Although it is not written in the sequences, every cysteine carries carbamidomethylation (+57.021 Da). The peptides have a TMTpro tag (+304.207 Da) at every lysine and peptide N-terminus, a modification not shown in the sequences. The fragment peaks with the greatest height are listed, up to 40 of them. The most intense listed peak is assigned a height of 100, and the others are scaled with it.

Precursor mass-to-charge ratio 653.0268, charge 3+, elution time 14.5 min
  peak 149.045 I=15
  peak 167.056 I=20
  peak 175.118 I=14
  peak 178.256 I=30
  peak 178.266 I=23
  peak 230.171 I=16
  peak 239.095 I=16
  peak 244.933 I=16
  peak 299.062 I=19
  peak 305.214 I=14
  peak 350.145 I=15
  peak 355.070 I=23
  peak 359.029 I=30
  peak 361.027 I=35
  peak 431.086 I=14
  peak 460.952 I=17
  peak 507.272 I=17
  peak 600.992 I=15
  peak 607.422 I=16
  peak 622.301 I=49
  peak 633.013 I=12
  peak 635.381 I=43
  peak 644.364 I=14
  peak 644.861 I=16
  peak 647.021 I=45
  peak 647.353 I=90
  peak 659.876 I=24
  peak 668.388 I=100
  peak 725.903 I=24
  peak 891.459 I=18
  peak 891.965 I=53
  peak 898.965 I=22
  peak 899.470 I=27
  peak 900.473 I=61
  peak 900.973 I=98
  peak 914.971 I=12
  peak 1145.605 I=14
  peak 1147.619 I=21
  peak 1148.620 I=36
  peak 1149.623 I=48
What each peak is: y8++ 668.388, parent-NH3+++ 647.353, b3 622.301, parent-H2O+++ 647.021, y8-NH3++ 659.876, y9++ 725.903, b2 507.272, y2 607.422, y1 175.118, cleaved tag 305.214
Possible peptides:
* SDDNRESLEKR - fairly confident
Theoretical neutral mass: 1956.0522 Da | Mass error: +3.3 ppm | Bond coverage: 4 of 10 | From protein: UMP-CMP kinase (Cmpk1, Q9DBP5) | Neutral mass: 1956.059 Da | Residues the ladder does not order: S1-D2, N4-E9

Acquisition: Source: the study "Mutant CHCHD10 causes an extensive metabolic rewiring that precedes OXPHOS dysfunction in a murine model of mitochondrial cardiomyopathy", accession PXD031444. Sample species: Mus musculus. The sample: material: heart. Digest: trypsin. Acquisition details: instrument Orbitrap Fusion Lumos, fragmentation HCD.